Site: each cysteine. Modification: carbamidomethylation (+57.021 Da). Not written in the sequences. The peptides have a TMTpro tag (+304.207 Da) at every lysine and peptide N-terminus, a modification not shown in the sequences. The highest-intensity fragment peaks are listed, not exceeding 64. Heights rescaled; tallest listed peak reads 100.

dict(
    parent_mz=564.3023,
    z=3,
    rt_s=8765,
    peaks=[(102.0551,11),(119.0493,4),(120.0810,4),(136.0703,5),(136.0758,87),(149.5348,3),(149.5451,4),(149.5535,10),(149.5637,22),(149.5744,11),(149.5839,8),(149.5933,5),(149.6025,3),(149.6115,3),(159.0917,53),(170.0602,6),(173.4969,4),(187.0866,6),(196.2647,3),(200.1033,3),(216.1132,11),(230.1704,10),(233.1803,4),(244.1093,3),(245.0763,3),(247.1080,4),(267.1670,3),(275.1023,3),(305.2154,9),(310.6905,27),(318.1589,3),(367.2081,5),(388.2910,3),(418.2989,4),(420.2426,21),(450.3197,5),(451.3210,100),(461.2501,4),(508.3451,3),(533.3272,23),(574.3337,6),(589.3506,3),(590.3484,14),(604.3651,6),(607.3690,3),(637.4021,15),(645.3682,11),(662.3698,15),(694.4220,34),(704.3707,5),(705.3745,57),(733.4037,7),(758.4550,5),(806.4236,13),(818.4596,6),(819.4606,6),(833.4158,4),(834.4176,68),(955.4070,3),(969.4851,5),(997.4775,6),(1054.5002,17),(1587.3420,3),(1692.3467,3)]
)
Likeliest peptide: DLGDEYGWK
Confidence in the match: secure, 99%
Modifications: only the fixed ones
Formula: C65[13C]14H117N13[15N]4O23
Theoretical neutral mass: 1689.8859 Da
Error: -0.5 ppm
Share of listed intensity explained: 70%
Bond coverage: 8 of 8
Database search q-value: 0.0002
Protein: Transmembrane 9 superfamily member 3 (Tm9sf3, Q9ET30)
Species: Mus musculus
Stretches of unproven order: none
Annotation: 451.3210 y1, 136.0758 immonium Y, 834.4176 b5, 705.3745 b4, 159.0917 immonium W, 694.4220 y3, 310.6905 y2-17^2, 533.3272 b2, 420.2426 b1, 1054.5002 b7, 637.4021 y2, 590.3484 b3, 806.4236 a5, 216.1132 int GW-28, 102.0551 immonium E, 305.2154 whole tag, 997.4775 b6, 969.4851 a6, 245.0763 int DE, 244.1093 int GW

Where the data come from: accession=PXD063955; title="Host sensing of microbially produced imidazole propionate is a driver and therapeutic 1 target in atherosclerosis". Organism: Mus musculus. Proteins were proteolysed with trypsin. Run on Orbitrap Fusion, fragmented with HCD.